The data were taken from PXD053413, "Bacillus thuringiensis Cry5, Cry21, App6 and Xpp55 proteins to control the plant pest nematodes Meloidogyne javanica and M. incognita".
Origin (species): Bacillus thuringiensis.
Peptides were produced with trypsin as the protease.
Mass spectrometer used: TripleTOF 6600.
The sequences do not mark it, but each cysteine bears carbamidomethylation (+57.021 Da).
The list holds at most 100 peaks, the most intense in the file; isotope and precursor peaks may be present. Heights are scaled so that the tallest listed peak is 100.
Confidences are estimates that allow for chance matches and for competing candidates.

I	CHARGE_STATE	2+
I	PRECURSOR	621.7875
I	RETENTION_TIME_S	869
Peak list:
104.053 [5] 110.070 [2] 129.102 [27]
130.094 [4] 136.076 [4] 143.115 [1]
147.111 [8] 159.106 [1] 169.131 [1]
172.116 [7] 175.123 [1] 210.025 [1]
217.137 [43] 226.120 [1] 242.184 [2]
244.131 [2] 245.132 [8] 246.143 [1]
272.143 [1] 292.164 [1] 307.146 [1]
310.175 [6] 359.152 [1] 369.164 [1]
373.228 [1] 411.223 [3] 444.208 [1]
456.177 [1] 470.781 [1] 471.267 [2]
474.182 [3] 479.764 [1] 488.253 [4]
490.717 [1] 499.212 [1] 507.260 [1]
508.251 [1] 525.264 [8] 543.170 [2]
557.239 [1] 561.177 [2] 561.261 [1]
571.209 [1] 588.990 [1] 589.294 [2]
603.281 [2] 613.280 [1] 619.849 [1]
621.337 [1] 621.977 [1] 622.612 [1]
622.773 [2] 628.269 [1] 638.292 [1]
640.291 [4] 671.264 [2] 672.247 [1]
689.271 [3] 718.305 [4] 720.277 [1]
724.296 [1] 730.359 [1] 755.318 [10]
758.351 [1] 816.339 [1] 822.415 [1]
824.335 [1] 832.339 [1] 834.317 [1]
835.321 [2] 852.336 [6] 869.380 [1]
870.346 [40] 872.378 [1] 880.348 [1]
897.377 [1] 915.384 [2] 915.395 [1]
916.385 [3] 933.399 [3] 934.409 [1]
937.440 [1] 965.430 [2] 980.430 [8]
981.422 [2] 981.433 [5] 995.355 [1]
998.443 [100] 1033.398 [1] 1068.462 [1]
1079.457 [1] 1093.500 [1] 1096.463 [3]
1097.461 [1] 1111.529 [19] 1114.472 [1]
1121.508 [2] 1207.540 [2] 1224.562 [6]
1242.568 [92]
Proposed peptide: MIKDDDNTYK [secure]
Molecular formula: C52H83N13O20S | Calculated mass: 1241.5598 Da | Mass error: +0.5 ppm | Share of listed intensity explained: 83% | Bonds covered: 9 of 9 | Order not shown by the fragments: none
Marked peaks: 104.053 (imm(M)) | 129.102 (y1-H2O) | 136.076 (imm(Y)) | 147.111 (y1) | 217.137 (a2) | 242.184 (internal-IK) | 244.131 (internal-KD) | 245.132 (b2) | 292.164 (y2-H2O) | 310.175 (y2) | 369.164 (y6-H2O^2) | 373.228 (b3) | 411.223 (y3) | 474.182 (internal-KDDD) | 488.253 (b4) | 490.717 (y8-H2O^2) | 507.260 (y4-H2O) | 525.264 (y4) | 603.281 (b5) | 613.280 (precursor-NH3^2) | 640.291 (y5) | 718.305 (b6) | 755.318 (y6) | 832.339 (b7) | 852.336 (y7-H2O) | 870.346 (y7) | 915.384 (b8-H2O) | 933.399 (b8) | 934.409 (b8 M+1) | 980.430 (y8-H2O) | 981.433 (y8-H2O M+1) | 998.443 (y8) | 1068.462 (a9) | 1093.500 (y9-H2O) | 1096.463 (b9) | 1097.461 (b9 M+1) | 1111.529 (y9) | 1242.568 (precursor)